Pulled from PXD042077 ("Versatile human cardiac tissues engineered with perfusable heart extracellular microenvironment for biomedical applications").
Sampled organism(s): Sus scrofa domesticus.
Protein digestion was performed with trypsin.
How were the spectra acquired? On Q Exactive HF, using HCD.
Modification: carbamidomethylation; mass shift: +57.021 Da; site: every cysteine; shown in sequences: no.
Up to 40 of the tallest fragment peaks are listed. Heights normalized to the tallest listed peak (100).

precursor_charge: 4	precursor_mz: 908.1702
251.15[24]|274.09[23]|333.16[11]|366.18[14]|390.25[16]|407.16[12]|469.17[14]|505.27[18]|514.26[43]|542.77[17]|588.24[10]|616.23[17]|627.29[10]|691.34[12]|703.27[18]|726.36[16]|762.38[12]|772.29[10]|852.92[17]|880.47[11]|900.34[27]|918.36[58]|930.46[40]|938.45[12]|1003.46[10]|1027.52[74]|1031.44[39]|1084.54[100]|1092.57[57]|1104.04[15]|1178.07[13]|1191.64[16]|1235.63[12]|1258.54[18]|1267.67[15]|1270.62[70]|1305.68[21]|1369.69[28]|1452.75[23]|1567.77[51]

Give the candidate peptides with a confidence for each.
DTDHFSSQISGTFGQFYQDVVWGPPAAADDSKR
P(correct): 99%

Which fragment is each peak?
1084.54 -> y11, 1027.52 -> y10, 1270.62 -> y12, 918.36 -> b8, 514.26 -> y10 2+, 930.46 -> y9, 1031.44 -> b9, 1369.69 -> y13, 703.27 -> b6, 1258.54 -> b12-H2O, 505.27 -> y4, 616.23 -> b5, 542.77 -> y11 2+, 390.25 -> y3, 1104.04 -> y20 2+, 469.17 -> b4, 407.16 -> int. YQD, 691.34 -> y6, 762.38 -> y7, 333.16 -> int. FGQ, 588.24 -> a5, 772.29 -> b7-H2O

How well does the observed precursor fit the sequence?
The expected m/z is 908.1697, making the error +0.6 ppm.

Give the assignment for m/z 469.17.
Identity of m/z 469.17: b4 - the first 4 residues (DTDH), charge 1+.

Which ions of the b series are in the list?
b4, b5, b6, b8 and b9.

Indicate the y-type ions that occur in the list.
y3, y4, y6, y7, y9, y10, y11, y12, y13 and y20.